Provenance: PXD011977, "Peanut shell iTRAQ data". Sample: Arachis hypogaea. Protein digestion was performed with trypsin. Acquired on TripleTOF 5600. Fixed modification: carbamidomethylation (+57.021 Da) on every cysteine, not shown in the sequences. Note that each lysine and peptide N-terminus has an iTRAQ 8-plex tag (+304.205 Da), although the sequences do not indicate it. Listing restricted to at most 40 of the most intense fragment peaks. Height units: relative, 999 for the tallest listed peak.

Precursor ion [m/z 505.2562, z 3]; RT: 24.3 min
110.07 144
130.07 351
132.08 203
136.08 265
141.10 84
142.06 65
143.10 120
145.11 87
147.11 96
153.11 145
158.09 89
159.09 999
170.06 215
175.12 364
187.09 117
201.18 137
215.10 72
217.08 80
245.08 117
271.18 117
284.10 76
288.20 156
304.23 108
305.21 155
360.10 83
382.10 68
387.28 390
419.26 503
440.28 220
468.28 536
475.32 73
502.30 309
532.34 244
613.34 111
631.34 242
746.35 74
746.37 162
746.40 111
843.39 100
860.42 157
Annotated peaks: 175.12 y(1), 288.20 y(2), 387.28 y(3), 502.30 y(4), 631.34 y(5), 746.37 y(6), 860.42 y(7), 468.28 b(1), 158.09 y(1)-17, 271.18 y(2)-17, 613.34 y(5)-18, 843.39 y(7)-17, 440.28 a(1), 215.10 internal DV, 217.08 internal DE-28, 245.08 internal DE, 360.10 internal DED, 136.08 imm Y, 159.09 imm W, 305.21 whole tag
Possible peptides:
1) YWNDEDVLR (prob. 0.99)
PTMs: only the fixed ones
Backbone bonds with an ion: 8 of 8
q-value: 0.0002
Observed mass: 1512.747 Da